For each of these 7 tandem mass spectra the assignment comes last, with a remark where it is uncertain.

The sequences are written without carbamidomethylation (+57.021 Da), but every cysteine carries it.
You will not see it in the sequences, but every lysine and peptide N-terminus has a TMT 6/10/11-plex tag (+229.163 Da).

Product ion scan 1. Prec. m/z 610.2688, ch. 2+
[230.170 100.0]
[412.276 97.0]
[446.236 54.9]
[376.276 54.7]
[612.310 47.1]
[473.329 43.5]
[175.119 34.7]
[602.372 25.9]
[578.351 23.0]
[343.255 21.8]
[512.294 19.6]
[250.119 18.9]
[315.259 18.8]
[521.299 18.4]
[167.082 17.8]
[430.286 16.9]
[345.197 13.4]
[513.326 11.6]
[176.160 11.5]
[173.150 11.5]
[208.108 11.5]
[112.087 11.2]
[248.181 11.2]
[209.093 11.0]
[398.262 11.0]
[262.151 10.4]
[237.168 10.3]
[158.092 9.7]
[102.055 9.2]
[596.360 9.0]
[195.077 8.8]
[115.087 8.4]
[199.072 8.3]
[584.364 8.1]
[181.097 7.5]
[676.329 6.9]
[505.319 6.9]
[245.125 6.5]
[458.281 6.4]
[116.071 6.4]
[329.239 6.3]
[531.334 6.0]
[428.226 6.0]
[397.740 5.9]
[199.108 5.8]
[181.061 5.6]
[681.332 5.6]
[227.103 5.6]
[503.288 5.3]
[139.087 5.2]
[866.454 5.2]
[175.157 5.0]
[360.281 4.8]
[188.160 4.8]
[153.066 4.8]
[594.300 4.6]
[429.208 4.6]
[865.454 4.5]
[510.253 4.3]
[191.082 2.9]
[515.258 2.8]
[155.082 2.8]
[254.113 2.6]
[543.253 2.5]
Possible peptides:
  LS(ph)PS(ph)PSSR - secure
Precursor error: -1.6 ppm
Bonds covered: 5 of 7
Order not fixed by the main ion series: P3-S4, P5-S6
Peak identities: 112.087 R-17 immonium; 158.092 y1-17; 175.119 y1; 230.170 cleaved tag; 245.125 y2-17; 262.151 y2; 315.259 a1; 343.255 b1; 412.276 b2-98; 428.226 y4-18; 429.208 y4-17; 446.236 y4; 510.253 b2; 515.258 y5-98; 612.310 y6-98; 676.329 b4-98

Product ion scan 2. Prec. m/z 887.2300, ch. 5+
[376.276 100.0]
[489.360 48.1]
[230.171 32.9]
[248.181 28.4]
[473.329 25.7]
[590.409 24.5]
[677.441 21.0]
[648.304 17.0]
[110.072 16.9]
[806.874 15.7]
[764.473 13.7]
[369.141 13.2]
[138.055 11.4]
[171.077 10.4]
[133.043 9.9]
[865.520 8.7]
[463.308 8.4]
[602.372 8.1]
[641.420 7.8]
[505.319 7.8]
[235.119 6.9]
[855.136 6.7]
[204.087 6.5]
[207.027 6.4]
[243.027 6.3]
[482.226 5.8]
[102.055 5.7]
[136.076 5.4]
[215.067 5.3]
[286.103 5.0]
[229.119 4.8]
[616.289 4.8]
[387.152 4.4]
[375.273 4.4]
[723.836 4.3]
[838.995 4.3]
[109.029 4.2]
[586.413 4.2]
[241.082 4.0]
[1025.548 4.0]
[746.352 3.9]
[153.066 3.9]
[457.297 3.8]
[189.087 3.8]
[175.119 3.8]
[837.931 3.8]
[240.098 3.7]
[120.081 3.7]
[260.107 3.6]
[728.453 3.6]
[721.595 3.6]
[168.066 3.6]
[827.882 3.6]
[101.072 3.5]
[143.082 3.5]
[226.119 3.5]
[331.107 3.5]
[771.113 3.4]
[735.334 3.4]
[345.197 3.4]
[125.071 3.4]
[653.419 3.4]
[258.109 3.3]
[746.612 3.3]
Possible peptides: unassigned

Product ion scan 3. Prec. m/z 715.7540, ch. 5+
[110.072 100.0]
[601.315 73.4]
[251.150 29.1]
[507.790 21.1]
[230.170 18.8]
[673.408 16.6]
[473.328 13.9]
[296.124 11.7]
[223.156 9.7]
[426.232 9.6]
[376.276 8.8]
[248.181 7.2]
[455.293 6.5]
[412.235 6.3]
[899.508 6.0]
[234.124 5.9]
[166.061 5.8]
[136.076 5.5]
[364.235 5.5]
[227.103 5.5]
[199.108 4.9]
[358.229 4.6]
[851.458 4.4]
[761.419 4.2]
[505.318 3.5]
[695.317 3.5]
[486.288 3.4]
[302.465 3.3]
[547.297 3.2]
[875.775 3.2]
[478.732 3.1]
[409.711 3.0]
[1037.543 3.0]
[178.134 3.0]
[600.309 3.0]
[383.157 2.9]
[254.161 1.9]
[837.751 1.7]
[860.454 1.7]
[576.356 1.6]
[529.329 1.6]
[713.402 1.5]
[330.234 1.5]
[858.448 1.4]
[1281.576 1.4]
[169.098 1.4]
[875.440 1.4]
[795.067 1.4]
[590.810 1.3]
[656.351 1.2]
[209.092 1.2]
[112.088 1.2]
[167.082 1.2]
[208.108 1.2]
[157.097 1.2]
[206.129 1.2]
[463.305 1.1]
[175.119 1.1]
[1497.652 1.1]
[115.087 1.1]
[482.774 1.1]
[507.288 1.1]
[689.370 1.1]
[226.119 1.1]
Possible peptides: no confident match

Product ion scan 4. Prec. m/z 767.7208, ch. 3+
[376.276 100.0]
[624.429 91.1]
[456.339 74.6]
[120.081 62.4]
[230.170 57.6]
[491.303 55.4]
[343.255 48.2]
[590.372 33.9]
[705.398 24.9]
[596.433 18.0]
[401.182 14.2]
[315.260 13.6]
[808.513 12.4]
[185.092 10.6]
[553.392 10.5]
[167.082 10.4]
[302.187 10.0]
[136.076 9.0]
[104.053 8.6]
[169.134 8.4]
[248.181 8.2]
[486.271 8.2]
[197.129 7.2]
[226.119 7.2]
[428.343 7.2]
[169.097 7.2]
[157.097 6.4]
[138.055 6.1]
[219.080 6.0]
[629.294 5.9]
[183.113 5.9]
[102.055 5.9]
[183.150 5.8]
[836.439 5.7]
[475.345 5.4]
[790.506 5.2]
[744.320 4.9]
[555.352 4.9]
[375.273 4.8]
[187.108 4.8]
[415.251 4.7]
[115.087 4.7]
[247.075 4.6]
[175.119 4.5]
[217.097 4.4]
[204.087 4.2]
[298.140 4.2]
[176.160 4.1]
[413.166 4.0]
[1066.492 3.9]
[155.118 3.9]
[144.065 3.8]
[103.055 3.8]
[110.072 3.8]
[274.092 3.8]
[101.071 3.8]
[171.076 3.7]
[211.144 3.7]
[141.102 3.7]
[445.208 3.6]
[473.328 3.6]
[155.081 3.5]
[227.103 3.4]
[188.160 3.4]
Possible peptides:
  LLPAPSFS(ph)LDDMDVDK - probable
Precursor error: -0.5 ppm
Bonds covered: 11 of 15
Taxon: Homo sapiens
Order not fixed by the main ion series: P5-S6, F7-L9
Peak identities: 104.053 M immonium; 120.081 F immonium; 141.102 internal PA-28; 157.097 internal PS-28; 167.082 internal PS-18; 169.097 internal PA; 183.150 internal LP-28; 185.092 internal PS; 211.144 internal LP; 219.080 internal DM-28; 230.170 cleaved tag; 247.075 internal DM; 315.260 a1; 343.255 b1; 376.276 y1; 428.343 a2; 456.339 b2; 491.303 y2; 553.392 b3; 590.372 y3; 596.433 a4; 624.429 b4; 705.398 y4; 790.506 b6-18; 808.513 b6; 836.439 y5; 1066.492 y7

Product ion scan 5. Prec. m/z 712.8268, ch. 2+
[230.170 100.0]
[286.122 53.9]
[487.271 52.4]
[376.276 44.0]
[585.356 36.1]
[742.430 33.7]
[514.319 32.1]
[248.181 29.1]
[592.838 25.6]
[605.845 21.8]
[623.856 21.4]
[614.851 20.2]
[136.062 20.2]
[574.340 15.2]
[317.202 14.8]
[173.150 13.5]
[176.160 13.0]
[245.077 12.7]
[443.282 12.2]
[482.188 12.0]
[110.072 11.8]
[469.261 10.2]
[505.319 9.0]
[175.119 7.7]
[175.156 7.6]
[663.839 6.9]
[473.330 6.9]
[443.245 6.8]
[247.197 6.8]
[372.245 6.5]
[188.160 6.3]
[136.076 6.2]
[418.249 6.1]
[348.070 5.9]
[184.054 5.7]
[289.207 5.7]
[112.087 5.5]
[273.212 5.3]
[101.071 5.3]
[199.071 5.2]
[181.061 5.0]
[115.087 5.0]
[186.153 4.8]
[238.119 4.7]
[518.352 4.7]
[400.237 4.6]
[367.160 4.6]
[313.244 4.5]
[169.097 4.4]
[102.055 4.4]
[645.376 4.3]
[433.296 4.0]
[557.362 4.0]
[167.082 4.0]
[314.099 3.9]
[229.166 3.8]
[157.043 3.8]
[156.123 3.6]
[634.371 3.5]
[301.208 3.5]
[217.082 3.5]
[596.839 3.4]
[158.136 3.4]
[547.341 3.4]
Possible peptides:
  STS(ph)PAS(ph)EK - secure
Precursor error: -0.9 ppm
Bonds covered: 4 of 7
Taxon: Homo sapiens
Order not fixed by the main ion series: S3-S6
Peak identities: 102.055 E immonium; 230.170 cleaved tag; 289.207 a1; 317.202 b1; 376.276 y1; 400.237 b2-18; 418.249 b2; 487.271 b3-98; 505.319 y2; 574.340 y3-98; 645.376 y4-98; 663.839 parent-98^2; 742.430 y5-98

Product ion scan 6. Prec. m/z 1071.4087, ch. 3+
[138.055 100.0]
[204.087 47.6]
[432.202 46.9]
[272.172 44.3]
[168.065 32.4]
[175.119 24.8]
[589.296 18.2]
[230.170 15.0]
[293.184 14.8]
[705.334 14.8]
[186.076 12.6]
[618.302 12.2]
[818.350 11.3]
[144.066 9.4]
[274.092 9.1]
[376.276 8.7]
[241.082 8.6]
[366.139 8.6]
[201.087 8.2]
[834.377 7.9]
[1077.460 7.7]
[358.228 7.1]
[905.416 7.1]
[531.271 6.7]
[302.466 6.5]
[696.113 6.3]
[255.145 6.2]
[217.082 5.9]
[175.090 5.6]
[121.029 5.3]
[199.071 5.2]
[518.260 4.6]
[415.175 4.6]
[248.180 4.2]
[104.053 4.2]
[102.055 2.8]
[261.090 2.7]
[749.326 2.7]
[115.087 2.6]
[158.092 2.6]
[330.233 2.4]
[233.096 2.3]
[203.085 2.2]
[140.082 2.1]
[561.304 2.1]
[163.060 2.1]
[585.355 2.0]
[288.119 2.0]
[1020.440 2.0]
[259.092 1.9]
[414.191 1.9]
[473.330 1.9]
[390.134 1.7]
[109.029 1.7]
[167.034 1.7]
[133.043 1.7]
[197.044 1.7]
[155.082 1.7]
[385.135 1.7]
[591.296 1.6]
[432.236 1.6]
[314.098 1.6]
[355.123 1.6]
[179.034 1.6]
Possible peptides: no reliable match

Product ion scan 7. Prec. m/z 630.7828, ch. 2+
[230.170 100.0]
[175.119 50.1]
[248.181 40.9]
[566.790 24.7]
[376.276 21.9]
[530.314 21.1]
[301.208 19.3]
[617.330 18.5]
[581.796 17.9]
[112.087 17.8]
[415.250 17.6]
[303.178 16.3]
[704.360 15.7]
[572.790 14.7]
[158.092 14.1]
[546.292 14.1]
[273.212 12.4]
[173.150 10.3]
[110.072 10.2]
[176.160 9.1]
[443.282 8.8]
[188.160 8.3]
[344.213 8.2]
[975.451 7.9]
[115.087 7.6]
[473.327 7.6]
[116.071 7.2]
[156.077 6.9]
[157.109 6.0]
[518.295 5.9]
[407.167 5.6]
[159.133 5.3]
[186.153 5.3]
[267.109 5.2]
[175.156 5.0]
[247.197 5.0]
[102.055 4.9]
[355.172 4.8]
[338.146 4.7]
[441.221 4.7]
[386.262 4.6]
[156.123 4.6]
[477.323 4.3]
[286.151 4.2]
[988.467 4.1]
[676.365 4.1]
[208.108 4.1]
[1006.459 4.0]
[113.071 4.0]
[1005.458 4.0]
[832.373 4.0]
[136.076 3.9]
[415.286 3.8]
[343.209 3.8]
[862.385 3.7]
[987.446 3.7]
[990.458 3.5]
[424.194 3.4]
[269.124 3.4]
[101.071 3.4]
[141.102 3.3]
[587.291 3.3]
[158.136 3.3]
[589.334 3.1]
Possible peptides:
  ANMASSS(ph)QR - favoured
  ANMASS(ph)SQR - outside chance
  ANMAS(ph)SSQR - outside chance
The peaks do not settle the modification site.
Taxon: Homo sapiens
Peak identities under the best match: 101.071 Q immonium; 112.087 R-17 immonium; 157.109 y1-18; 158.092 y1-17; 175.119 y1; 230.170 cleaved tag; 273.212 a1; 286.151 y2-17; 301.208 b1; 303.178 y2; 415.250 b2; 518.295 a3; 546.292 b3; 581.796 parent-98^2; 589.334 a4; 617.330 b4; 676.365 a5; 704.360 b5; 862.385 y8-98; 988.467 b8-98

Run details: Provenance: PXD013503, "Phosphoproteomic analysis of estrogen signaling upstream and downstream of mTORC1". Species sampled: Homo sapiens. The spectra were recorded on Q Exactive.